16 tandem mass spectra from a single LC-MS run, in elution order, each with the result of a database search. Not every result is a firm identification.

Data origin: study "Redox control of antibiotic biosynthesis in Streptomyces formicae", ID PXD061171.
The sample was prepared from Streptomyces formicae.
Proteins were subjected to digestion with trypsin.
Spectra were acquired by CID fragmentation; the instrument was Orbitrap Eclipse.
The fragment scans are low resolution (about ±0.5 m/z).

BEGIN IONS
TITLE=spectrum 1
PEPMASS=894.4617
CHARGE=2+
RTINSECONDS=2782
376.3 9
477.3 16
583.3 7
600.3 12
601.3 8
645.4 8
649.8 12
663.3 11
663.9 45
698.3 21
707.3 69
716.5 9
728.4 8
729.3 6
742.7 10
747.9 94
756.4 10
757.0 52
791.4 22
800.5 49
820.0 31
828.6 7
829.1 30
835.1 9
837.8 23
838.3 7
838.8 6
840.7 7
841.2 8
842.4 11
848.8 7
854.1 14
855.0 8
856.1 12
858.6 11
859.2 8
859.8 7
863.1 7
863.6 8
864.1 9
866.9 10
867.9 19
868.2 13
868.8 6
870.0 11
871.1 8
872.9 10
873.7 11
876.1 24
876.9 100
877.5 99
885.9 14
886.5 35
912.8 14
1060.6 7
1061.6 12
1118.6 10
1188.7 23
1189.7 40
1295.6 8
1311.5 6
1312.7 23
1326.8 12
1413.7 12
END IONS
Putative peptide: (+304.21)-ATPAASGSLGAHSVSGN
Probability correct: 99%
What each peak is: b1 or y4 (376.3), b2 (477.3), y6-NH3 (583.3), y6 (600.3), b4 (645.4), b12++ (663.9), b5-H2O (698.3), y16++ or b13++ (707.3), b5 (716.5), y8 (728.4), b14++ (756.4), b16++ (828.6), y9 (841.2), b7-H2O (842.4), b9 (1060.6), b11 (1188.7), y15 (1311.5)

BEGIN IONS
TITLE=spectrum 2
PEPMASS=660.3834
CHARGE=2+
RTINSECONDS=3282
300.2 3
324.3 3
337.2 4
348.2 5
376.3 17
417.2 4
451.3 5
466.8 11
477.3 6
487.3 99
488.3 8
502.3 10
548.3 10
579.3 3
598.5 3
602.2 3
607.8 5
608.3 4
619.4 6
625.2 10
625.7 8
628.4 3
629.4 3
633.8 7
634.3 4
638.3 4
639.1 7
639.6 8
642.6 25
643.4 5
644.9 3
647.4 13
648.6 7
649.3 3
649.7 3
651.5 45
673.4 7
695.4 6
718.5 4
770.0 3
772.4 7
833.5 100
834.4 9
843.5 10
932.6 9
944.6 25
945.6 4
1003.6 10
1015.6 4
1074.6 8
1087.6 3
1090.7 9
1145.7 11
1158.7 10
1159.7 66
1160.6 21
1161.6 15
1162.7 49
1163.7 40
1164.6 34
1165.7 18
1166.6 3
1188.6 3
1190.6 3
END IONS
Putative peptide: (+304.21)-ATAVADVAAAR
Probability correct: 99%
What each peak is: y3-NH3 (300.2), y7++ (337.2), a1 (348.2), b1 (376.3), b2 (477.3), y5 (487.3), y5 isotope (488.3), b3 (548.3), a4 (619.4), b4 (647.4), b4 isotope (648.6), prec-H2O++ (651.5), y7 (673.4), b5 (718.5), y8 (772.4), b6 (833.5), b6 isotope (834.4), y9 (843.5), b7 (932.6), y10 (944.6), y10 isotope (945.6), b8 (1003.6), b9 (1074.6), b10 (1145.7)

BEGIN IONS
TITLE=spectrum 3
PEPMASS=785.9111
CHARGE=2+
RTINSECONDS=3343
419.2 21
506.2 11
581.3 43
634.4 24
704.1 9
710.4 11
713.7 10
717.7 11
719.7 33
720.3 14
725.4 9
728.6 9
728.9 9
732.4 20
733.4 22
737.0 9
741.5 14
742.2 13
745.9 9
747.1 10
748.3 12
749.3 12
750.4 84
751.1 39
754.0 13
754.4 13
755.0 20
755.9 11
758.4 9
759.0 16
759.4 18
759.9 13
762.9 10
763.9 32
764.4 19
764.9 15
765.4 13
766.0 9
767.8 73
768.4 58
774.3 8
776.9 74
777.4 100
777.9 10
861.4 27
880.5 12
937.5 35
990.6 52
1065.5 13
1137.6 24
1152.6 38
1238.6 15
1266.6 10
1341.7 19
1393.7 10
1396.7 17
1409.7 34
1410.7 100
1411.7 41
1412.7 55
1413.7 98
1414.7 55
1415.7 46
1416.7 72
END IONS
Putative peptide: (+304.21)-NSQGGLEFTTGR
Probability correct: 99%
What each peak is: b1 (419.2), b2 (506.2), y5 (581.3), b3 (634.4), y6 (710.4), a5 (720.3), b5 (748.3), prec-H2O++ (776.9), b6 (861.4), y8 (880.5), y9 (937.5), b7 (990.6), y10 (1065.5), b8 (1137.6), y11 (1152.6), b9 (1238.6), b11 (1396.7)

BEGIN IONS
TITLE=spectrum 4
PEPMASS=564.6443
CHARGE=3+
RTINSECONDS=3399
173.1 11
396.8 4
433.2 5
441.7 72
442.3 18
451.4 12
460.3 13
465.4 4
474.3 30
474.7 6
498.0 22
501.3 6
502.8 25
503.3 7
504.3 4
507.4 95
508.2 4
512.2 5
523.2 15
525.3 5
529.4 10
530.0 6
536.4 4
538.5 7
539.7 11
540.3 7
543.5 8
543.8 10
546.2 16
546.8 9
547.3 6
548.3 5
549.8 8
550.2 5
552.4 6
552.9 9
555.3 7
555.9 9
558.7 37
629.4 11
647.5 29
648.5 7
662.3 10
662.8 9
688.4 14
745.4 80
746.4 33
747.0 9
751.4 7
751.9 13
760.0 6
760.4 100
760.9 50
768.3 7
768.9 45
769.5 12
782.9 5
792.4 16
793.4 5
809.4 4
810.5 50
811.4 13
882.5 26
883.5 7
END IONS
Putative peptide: (+304.21)-AGLTYHGYRPVPG
Probability correct: 99%
What each peak is: y2 (173.1), y8++ (441.7), b6++ (474.3), b7++ (502.8), b11+++ or y5-H2O (507.4), y9++ (523.2), y5 (525.3), prec-H2O+++ (558.7), b4-H2O (629.4), b4 (647.5), b4 isotope (648.5), b9++ (662.3), y6 (688.4), y7 (745.4), y7 isotope (746.4), b11-NH3++ or b11-H2O++ (751.9), b11++ (760.4), b5-H2O (792.4), b5-H2O isotope (793.4), b5 (810.5), b5 isotope (811.4), y8 (882.5), y8 isotope (883.5)

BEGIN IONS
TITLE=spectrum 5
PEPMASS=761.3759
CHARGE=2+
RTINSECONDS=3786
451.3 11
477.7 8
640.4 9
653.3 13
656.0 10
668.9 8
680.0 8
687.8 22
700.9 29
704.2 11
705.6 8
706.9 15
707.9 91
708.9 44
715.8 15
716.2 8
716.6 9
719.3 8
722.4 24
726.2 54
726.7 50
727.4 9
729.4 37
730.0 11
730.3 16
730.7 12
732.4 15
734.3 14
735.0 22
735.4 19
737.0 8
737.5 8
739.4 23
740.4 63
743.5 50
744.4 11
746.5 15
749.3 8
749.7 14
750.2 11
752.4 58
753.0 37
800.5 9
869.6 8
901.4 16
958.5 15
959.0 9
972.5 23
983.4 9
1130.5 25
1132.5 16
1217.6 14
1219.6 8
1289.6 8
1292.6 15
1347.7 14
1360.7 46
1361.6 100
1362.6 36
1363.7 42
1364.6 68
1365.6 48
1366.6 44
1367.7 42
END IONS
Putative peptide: (+304.21)-SFNFTAC(+57.02)SGAR
Probability correct: 90%
What each peak is: b3 (653.3), y7-H2O (704.2), y7 (722.4), prec-H2O++ (752.4), b4 (800.5), y8 (869.6), b5 (901.4), b6 (972.5), y9 (983.4), y10 (1130.5), b7 (1132.5), b8 (1219.6), b10 (1347.7)

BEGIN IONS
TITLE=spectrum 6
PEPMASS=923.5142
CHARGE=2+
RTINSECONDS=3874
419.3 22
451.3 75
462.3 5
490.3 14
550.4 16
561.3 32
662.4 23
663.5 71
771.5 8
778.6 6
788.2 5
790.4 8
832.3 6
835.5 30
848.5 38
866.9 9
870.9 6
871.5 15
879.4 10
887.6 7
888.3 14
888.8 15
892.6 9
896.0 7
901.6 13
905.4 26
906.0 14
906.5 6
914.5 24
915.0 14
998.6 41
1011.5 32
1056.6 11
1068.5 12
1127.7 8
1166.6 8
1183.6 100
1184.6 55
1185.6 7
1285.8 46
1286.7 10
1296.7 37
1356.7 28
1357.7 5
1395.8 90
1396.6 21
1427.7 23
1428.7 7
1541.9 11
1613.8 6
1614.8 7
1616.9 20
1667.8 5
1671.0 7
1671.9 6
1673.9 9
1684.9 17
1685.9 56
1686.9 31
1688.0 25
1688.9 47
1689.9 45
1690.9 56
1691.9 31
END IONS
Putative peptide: (+304.21)-NAATGEYGDLVK(+304.21)
Probability correct: 99%
What each peak is: b1 (419.3), y1 (451.3), a2 (462.3), b2 (490.3), y2 (550.4), b3 (561.3), b4 (662.4), y3 (663.5), y4 (778.6), y5 (835.5), b6 (848.5), prec-H2O++ (914.5), y6 (998.6), b7 (1011.5), b8 (1068.5), y7 (1127.7), b9 (1183.6), y8 (1184.6), y8 isotope (1185.6), y9 (1285.8), y9 isotope (1286.7), b10 (1296.7), y10 (1356.7), y10 isotope (1357.7), b11 (1395.8), b11 isotope (1396.6), y11 (1427.7), y11 isotope (1428.7)

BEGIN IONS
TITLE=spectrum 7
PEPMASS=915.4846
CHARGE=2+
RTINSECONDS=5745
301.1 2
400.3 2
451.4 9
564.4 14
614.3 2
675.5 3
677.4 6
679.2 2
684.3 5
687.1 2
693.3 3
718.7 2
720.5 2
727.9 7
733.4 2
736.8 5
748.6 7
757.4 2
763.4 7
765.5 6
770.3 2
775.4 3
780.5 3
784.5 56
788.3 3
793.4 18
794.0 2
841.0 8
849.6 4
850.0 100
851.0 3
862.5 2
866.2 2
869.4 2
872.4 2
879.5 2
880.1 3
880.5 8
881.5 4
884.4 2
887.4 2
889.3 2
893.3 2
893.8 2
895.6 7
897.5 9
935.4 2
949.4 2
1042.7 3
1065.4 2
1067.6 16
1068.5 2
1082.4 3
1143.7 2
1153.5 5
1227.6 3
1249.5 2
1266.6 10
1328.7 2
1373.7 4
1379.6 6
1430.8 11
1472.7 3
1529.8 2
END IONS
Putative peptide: (+304.21)-STWTTSVC(+57.02)TGSLIL
Probability correct: 90%
What each peak is: y7 (763.4), b4 (780.5), y9 (949.4), b7 (1067.6), b7 isotope (1068.5), b8 (1227.6), b9 (1328.7), b11 (1472.7)

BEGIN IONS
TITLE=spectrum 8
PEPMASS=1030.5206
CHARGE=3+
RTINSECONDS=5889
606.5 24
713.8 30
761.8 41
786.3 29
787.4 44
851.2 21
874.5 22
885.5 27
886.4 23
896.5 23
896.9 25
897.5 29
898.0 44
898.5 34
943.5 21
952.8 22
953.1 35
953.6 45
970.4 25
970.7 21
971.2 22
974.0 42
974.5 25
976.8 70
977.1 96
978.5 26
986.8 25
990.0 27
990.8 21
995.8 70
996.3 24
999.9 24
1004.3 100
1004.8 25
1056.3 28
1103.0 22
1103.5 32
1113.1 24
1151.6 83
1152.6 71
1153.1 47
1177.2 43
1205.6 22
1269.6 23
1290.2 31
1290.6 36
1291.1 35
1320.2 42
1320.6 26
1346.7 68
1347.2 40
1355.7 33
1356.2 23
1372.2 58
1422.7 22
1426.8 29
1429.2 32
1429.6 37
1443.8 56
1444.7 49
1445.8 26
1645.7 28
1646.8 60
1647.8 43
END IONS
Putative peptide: (+304.21)-DVQLNYNPTGSGAGITAFLQGQTAFAGS
Probability correct: 60%
What each peak is: b5 (874.5), b15++ (896.9), b18++ (1056.3), b7 (1151.6), b7 isotope (1152.6), b21++ (1205.6), b22++ (1269.6), b24++ (1355.7), b25++ (1429.2)

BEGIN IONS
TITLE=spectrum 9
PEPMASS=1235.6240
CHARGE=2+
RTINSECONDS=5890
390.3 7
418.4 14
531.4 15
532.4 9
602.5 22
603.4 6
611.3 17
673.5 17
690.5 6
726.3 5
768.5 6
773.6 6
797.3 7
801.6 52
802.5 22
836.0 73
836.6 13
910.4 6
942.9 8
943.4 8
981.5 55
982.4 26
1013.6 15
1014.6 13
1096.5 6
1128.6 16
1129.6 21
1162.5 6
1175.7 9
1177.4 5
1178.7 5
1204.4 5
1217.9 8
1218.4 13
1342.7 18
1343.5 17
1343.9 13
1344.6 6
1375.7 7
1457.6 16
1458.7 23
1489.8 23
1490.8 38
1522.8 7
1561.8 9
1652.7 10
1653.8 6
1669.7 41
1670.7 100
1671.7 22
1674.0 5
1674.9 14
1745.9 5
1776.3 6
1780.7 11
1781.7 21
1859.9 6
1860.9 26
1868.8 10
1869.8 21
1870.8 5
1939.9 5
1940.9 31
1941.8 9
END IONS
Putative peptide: (+304.21)-IIAAQPDDVFDALADYN(+0.98)GTR
Probability correct: 90%
What each peak is: a1 (390.3), b1 (418.4), b2 (531.4), b3 (602.5), b3 isotope (603.4), y5 (611.3), b4 (673.5), y6 (726.3), a5 (773.6), y7 (797.3), b5 (801.6), b5 isotope (802.5), y8 (910.4), y9 (981.5), y9 isotope (982.4), b7 (1013.6), y10 (1096.5), b8 (1128.6), y12 (1342.7), y12 isotope (1343.5), y13 (1457.6), b11 (1489.8), y15-NH3 (1652.7), y15-NH3 isotope (1653.8), y15 (1669.7), b13 (1674.0), y16-NH3 (1780.7), b15 (1859.9), y17 (1868.8), y18 (1939.9)

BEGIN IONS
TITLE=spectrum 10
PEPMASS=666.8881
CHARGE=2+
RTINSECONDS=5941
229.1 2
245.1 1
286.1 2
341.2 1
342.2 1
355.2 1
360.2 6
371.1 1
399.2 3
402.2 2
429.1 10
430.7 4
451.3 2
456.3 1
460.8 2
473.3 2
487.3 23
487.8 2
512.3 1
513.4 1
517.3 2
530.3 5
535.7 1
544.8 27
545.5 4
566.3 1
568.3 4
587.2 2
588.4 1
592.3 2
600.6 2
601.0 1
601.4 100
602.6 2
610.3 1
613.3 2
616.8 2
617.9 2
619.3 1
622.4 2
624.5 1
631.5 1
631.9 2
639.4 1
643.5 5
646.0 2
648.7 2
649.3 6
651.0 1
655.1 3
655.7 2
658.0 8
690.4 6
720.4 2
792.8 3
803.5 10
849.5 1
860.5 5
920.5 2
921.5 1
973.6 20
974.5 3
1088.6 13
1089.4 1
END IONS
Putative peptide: (+304.21)-AAGDALGIDLL
Probability correct: 90%
Not ruled out: (+304.21)-AAGDALGLDLL (5%)
I/L variants: identical fragment masses.
What each peak is under the best match: y3 (360.2), b3-NH3 (487.3), y5 (530.3), b4-H2O (601.4), b4-H2O isotope (602.6), y6 (643.5), prec-H2O++ (658.0), b5 (690.4), b6 (803.5), b7 (860.5), b8 (973.6), b8 isotope (974.5), b9 (1088.6), b9 isotope (1089.4)

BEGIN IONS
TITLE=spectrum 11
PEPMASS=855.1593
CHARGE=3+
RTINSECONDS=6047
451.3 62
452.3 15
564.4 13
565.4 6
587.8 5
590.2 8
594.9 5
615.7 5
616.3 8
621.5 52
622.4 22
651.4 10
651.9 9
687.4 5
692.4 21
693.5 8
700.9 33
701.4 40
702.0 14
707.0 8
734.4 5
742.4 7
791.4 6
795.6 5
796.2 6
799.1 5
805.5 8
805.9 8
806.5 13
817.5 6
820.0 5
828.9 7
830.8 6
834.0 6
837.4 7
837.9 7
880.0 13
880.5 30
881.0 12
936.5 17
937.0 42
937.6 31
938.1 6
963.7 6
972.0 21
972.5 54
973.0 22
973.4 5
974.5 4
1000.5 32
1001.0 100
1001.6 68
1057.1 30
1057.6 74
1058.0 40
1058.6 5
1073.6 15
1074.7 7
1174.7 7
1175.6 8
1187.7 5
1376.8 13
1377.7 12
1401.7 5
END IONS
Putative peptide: (+304.21)-LVVDGDAVTSDPWVLAGIK(+304.21)
Probability correct: 99%
What each peak is: y1 (451.3), y1 isotope (452.3), y2 (564.4), y2 isotope (565.4), b9++ (587.8), b3 (616.3), y3 (621.5), y3 isotope (622.4), y9++ (651.9), y4 (692.4), y4 isotope (693.5), y12++ (795.6), y5 (805.5), b14++ (880.5), b15++ (936.5), b16++ (972.5), b17++ (1001.0), b18++ (1057.6), b8 or y18++ (1073.6), b9 (1174.7), y8 (1187.7), b11 (1376.8), b11 isotope (1377.7)

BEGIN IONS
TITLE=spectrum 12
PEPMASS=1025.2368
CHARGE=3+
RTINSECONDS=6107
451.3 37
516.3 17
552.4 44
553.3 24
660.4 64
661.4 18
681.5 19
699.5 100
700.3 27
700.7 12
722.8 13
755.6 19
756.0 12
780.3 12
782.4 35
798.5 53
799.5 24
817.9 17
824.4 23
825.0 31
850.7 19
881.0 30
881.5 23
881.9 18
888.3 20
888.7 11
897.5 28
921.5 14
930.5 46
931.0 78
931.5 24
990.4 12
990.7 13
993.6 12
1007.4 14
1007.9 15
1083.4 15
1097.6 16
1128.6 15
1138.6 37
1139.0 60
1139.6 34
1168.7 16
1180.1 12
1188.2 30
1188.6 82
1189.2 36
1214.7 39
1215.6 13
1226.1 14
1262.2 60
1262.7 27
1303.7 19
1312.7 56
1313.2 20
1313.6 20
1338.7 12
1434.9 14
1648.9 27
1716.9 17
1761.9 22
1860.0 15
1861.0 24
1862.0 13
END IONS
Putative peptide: (+304.21)-ILEPGQLNTYDVLVSDDVVFTK(+304.21)
Probability correct: 90%
What each peak is: y1 (451.3), y2 (552.4), b3 (660.4), b3 isotope (661.4), y3-H2O (681.5), y3 (699.5), y3 isotope (700.3), y4 (798.5), y4 isotope (799.5), b12++ (824.4), b13++ (881.0), y5 (897.5), b14++ (931.0), b18++ (1139.0), b19++ (1188.6), y8 (1214.7), y8 isotope (1215.6), b20++ (1262.2), b14 (1860.0)

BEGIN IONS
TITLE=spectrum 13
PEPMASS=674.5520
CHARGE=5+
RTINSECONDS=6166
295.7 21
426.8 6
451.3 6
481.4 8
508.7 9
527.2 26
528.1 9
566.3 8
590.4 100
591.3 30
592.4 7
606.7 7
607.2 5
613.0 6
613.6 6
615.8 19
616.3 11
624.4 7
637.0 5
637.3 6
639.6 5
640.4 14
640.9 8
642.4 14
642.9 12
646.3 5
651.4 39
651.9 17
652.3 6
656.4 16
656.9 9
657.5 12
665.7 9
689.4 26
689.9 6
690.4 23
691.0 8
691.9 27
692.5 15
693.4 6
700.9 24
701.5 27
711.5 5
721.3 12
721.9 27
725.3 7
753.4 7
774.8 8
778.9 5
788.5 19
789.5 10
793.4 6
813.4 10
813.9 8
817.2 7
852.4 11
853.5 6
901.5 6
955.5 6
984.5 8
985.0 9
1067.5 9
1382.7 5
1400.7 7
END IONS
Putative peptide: (+304.21)-FTASFGTDVAVPGAWDPSAADVIVVPGGGFR isolated at M+1
Probability correct: 90%
What each peak is: y6++ (295.7), y6 (590.4), y6 isotope (591.3), b9++ (615.8), b3 (624.4), b10++ (651.4), y7 (689.4), b11++ (700.9), b4 (711.5), y15++ (721.3), y16++ (778.9), y8 (788.5), y8 isotope (789.5), b14++ (813.4), y9 (901.5), y20++ (985.0), b11-H2O (1382.7), b11 (1400.7)

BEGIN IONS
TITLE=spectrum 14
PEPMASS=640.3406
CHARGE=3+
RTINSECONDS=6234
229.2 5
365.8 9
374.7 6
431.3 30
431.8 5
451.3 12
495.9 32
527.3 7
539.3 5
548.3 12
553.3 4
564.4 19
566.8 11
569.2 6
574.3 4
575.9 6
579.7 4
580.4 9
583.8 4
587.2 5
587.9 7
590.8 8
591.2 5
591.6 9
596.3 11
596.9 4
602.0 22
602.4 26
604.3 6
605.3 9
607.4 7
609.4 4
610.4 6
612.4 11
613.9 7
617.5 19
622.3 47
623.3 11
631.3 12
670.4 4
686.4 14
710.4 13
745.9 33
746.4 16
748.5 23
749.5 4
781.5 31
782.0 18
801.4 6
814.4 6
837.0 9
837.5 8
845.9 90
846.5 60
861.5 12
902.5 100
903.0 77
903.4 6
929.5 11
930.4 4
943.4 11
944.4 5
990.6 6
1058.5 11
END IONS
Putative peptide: (+304.21)-SGVSLLEQDWAAELP
Probability correct: 90%
What each peak is: y2 (229.2), b2-H2O or b6++ (431.3), b7++ (495.9), b3 (548.3), a4 (607.4), b9++ or b4-H2O (617.5), y6 (686.4), b10++ (710.4), b11++ (745.9), b5 (748.5), b5 isotope (749.5), b12++ (781.5), y7 (801.4), b13-H2O++ (837.0), b13++ (845.9), b6 (861.5), b14++ (902.5), y8 (929.5), y8 isotope (930.4), b7 (990.6), y9 (1058.5)

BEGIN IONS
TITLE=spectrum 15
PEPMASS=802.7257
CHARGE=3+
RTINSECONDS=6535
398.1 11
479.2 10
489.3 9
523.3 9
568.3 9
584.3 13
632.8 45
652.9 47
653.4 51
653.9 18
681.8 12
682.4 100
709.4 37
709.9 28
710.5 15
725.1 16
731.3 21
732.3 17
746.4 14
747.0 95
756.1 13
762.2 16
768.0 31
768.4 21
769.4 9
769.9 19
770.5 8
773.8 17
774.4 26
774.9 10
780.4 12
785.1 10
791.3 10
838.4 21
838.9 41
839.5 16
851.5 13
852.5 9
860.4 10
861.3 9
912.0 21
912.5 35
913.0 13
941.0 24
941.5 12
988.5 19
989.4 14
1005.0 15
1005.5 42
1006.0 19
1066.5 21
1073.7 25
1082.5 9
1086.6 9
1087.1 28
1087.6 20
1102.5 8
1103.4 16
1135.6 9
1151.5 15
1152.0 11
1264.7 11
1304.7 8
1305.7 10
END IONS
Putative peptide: (+304.21)-ALGWTTEQILEEFGEYES
Probability correct: 90%
What each peak is: y3 (398.1), b2 (489.3), y5 (584.3), b9++ (652.9), b10++ (709.4), y6 (731.3), b11++ (773.8), b12++ (838.9), y7 (860.4), b13++ (912.5), b15++ (1005.5), b16++ (1086.6), y9 (1102.5), b9 (1304.7)

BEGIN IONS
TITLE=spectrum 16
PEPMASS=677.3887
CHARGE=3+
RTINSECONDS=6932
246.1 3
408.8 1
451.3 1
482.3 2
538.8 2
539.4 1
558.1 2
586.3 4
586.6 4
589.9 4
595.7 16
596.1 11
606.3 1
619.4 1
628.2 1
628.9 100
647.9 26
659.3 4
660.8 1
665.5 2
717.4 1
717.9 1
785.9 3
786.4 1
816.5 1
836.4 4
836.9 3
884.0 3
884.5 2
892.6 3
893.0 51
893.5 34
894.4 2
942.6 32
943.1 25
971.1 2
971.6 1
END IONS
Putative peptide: (+304.21)-GDIILFIDELHTLVGA
Probability correct: 90%
What each peak is: y3 (246.1), b8++ (596.1), b11++ (785.9), b12++ (836.4), b13-H2O++ (884.0), b13++ (893.0), b14++ (942.6)